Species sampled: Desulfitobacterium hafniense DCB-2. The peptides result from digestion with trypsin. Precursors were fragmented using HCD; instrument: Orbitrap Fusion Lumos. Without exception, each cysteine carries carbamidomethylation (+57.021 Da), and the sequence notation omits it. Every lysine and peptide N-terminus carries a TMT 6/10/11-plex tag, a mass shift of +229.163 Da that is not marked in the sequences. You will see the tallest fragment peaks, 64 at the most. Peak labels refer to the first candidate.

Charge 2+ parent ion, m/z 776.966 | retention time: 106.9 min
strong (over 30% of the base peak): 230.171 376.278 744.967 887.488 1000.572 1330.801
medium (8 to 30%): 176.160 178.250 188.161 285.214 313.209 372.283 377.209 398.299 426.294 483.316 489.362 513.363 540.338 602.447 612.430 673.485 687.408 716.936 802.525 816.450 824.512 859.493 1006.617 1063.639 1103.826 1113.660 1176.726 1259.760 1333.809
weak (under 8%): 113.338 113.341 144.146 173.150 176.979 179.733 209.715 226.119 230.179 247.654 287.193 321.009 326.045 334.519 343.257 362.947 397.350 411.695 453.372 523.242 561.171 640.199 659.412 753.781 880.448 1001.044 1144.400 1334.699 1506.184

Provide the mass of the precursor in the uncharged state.
1551.917 Da, from (m/z − 1.00728) × 2.

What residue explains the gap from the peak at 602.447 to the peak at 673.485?
Gap 71.038: alanine (A), residue mass 71.037.

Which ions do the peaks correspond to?
230.171: cleaved tag
376.278: y1
377.209: b1
426.294: b2-CH4SO
483.316: b3-CH4SO
489.362: y2
540.338: b4-CH4SO
602.447: y3
673.485: y4
687.408: b5-CH4SO
744.967: precursor-CH4SO(2+)
802.525: y5
816.450: b6-CH4SO
880.448: b6
887.488: b7-CH4SO
1000.572: b8-CH4SO
1006.617: y7
1063.639: y8
1113.660: b9-CH4SO
1176.726: y9

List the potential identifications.
M[Oxidation]IGGFEALLK (confidence 0.99)

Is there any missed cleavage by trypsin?
No.

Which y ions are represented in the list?
y1, y2, y3, y4, y5, y7, y8 and y9.

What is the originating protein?
Putative pyrophosphorylase ModD (Dhaf_2229, B8FSQ1), residues 169 to 178.